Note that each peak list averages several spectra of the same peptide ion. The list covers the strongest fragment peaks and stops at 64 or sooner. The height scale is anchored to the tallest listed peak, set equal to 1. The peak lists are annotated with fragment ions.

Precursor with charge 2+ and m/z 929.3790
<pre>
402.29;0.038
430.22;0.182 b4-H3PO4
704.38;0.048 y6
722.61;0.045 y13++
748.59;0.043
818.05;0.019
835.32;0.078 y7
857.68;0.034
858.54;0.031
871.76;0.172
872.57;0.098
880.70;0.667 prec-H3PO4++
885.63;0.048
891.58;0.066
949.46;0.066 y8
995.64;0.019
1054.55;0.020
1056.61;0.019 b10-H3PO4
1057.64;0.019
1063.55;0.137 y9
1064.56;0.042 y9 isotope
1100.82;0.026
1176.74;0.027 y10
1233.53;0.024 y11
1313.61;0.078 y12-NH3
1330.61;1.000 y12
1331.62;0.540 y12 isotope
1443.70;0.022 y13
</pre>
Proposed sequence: S(+79.97)C(+57.02)SIPGLNNMNDDVNK, probability 0.70; SC(+57.02)S(+79.97)IPGLNNMNDDVNK, probability 0.25
Same sequence; the site is what is uncertain.

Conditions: Biological source: Plasmodium falciparum. MS/MS fragmentation: CID. The fragment scans are low resolution (about ±0.5 m/z).